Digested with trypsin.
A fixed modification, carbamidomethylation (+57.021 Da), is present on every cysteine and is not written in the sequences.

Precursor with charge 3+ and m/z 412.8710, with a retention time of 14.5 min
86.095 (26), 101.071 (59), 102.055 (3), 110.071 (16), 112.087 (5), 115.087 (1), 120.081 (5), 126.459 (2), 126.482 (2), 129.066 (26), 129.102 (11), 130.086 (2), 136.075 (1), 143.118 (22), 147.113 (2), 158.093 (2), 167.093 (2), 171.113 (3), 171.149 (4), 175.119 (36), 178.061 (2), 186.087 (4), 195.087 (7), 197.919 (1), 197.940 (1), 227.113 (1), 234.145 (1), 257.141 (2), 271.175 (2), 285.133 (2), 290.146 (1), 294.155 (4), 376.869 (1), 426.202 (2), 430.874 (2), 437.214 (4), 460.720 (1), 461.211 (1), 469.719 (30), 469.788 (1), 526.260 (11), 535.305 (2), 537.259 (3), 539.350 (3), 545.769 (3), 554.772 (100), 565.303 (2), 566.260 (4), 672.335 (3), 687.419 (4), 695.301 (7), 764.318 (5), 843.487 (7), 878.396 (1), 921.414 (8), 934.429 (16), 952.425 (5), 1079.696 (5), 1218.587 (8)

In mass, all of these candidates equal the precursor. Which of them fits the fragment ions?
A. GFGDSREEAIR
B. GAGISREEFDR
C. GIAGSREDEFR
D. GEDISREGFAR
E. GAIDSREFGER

Option B. Ion matches (b and y): 1 for A, 11 for B, 6 for C, 2 for D and 3 for E.

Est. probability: 99%
Assignments: 86.095 -> imm L/I, 101.071 -> a2, 102.055 -> imm E, 112.087 -> imm R-NH3, 120.081 -> imm F, 129.066 -> b2, 143.118 -> int. GI-CO, 158.093 -> a3, 171.113 -> int. GI, 175.119 -> y1, 186.087 -> b3, 290.146 -> y2, 426.202 -> y6(2+), 437.214 -> y3, 461.211 -> y7-NH3(2+), 469.719 -> y7(2+), 526.260 -> y8(2+), 545.769 -> y9-H2O(2+), 554.772 -> y9(2+), 566.260 -> y4, 695.301 -> y5